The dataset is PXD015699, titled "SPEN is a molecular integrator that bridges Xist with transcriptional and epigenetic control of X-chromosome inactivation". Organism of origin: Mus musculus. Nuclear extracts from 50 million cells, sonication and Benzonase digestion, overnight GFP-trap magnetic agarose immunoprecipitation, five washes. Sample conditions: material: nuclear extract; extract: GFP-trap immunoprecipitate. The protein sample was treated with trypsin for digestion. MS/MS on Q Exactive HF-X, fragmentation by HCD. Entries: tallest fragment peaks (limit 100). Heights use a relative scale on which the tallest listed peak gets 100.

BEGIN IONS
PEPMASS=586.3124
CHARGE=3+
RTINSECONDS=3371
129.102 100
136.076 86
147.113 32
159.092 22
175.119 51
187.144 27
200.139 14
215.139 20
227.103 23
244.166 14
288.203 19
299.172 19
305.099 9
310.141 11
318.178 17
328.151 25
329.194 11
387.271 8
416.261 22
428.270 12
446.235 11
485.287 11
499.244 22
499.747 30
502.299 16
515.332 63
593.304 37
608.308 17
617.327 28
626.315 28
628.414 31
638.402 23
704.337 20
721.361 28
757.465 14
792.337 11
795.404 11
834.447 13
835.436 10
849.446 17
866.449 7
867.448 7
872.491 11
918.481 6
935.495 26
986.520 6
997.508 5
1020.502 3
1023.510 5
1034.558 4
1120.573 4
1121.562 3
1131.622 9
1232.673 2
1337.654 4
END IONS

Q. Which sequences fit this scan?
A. VAQPETPVTLQFQGNK (0.99)

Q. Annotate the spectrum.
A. y1 (147.113); y3 (318.178); y4 (446.235); y5 (593.304); y6 (721.361); y7 (834.447); y8 (935.495); y9 (1034.558); y10 (1131.622); y11 (1232.673); b3 (299.172); b6 (626.315); y1-H2O (129.102); y6-NH3 (704.337); b6-H2O (608.308); int(PET-H2O) (310.141); int(PET) (328.151)

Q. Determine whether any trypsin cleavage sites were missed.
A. Missed cleavages: none.

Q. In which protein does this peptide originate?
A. E1A-binding protein p400 (Ep400, Q8CHI8), residues 1537 to 1552.